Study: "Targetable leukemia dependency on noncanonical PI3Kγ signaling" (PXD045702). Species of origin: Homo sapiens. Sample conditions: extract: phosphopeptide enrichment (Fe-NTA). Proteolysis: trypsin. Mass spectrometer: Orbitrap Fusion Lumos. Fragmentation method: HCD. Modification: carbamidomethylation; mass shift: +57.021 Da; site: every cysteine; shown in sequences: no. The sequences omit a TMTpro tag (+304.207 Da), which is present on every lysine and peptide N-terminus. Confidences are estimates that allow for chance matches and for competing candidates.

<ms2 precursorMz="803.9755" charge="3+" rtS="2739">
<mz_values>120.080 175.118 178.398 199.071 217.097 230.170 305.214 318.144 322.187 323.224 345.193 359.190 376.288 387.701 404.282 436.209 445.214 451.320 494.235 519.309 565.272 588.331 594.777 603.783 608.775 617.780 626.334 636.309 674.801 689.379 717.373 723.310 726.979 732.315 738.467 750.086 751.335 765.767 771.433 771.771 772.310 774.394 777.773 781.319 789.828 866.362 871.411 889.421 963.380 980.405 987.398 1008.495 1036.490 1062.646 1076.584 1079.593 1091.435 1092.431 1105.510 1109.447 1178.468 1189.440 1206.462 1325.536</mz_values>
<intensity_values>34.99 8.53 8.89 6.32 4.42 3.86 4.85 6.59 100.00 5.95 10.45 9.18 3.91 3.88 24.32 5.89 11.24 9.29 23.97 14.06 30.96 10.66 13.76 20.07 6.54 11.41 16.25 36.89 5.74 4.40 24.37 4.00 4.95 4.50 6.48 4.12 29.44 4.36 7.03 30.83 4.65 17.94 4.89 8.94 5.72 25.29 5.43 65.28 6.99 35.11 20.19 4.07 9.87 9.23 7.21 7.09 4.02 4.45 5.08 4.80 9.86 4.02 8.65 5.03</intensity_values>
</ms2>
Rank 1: VDS[+79.9663]EGDFS[+79.9663]ENDDAAGDFR
Probability correct: 99%
Intensity explained: 65%
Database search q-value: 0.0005
Precursor neutral mass: 2408.905 Da
Fragment annotation: {"y2": 322.187, "b6-H3PO4": 889.421, "y6": 636.309, "y9": 980.405, "Imm-F": 120.080, "y5": 565.272, "y7": 751.335, "y8": 866.362, "b4-H3PO4": 717.373, "b1": 404.282, "y4": 494.235, "b6": 987.398, "b5-H3PO4": 774.394, "b2": 519.309, "b3-H3PO4": 588.331, "b7-H3PO4": 1036.490, "y11-H3PO4": 1178.468, "y1": 175.118, "y9-NH3": 963.380, "y12-H3PO4": 1325.536, "cleaved tag": 305.214, "y10": 1109.447, "y10-H2O M+1": 1092.431, "y10-H2O": 1091.435, "a1": 376.288}